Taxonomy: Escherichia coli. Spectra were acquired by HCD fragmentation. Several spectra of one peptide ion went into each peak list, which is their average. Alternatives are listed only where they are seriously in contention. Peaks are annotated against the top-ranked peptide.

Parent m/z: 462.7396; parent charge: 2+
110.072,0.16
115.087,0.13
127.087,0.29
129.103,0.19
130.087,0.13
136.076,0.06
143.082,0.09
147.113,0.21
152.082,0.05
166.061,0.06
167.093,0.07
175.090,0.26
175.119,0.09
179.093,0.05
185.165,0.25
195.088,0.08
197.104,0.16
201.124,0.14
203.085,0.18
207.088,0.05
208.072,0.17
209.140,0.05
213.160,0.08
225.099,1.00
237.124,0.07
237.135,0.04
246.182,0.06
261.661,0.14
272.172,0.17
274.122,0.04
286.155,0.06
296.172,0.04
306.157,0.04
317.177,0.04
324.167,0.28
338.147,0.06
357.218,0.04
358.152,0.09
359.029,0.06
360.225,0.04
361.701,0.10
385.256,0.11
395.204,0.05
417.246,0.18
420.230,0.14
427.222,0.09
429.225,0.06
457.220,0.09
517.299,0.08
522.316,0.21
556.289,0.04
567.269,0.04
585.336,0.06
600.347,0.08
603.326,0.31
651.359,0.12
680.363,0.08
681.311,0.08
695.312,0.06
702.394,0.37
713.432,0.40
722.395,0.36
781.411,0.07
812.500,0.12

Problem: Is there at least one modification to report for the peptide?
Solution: Nope.

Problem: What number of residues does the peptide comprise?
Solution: Residues: 8.

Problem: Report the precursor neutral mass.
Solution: 923.465 Da, calculated as (m/z − 1.00728) × 2.

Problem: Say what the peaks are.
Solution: {"175.119": "y1", "272.172": "y2", "385.256": "y3", "522.316": "y4", "261.661": "y4++", "651.359": "y5", "722.395": "y6", "361.701": "y6++", "427.222": "y7++", "203.085": "b2", "274.122": "b3", "317.177": "y5-H2O++", "175.090": "a2", "338.147": "internal-AEH", "110.072": "imm H"}

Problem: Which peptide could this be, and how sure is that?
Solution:
1. AMAEHLPR [secure, 99%]

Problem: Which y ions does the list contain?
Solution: y1, y2, y3, y4, y5, y6 and y7.

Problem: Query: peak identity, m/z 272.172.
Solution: m/z 272.172 is assigned as y2, that is, the last 2 residues (PR), charge 1+.

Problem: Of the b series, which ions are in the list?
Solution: b2 and b3.